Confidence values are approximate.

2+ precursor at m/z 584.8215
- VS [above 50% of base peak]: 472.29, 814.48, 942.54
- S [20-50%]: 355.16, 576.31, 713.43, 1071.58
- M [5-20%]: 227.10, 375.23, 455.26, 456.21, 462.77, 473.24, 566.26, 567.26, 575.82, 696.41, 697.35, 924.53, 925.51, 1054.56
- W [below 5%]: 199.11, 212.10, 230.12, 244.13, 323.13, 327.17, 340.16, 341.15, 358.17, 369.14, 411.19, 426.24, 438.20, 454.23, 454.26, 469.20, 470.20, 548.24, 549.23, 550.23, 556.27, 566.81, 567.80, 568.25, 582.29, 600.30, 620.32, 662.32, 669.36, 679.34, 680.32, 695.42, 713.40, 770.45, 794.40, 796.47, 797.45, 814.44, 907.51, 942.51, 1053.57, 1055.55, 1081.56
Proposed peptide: PEQTQIPSVR(+14.02) (fairly high, 85%); or other (very low, 15%)
Modifications: methylation on R10 | Elemental formula: C50H85N15O17 | Theoretical neutral mass: 1167.6248 Da
Assigned peaks:
m/z 375.23: y3 +SVR(+14.02)
m/z 472.29: y4 +P
m/z 713.43: y6 +QI
m/z 814.48: y7 +T
m/z 942.54: y8 +Q
m/z 1071.58: y9 +E
m/z 227.10: b2 +PE
m/z 355.16: b3 +Q
m/z 456.21: b4 +T
m/z 697.35: b6 +QI
m/z 794.40: b7 +P
m/z 455.26: y4-NH3
m/z 695.42: y6-H2O
m/z 696.41: y6-NH3
m/z 796.47: y7-H2O
m/z 797.45: y7-NH3
m/z 924.53: y8-H2O
m/z 925.51: y8-NH3
m/z 462.77: y8-H2O^2+
m/z 1053.57: y9-H2O
m/z 438.20: b4-H2O
m/z 566.26: b5-H2O
m/z 679.34: b6-H2O
m/z 680.32: b6-NH3
m/z 327.17: a3
m/z 669.36: a6
m/z 575.82: precursor-H2O^2+
m/z 576.31: precursor-NH3^2+
m/z 340.16: int QTQ-H2O
m/z 358.17: int QTQ
m/z 426.24: int QIPS

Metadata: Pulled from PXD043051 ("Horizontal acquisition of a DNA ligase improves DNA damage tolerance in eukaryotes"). The material is from Adineta vaga. Conditions of this sample: material: whole animal soluble protein extract. Protease: trypsin. Source instrument: timsTOF Pro.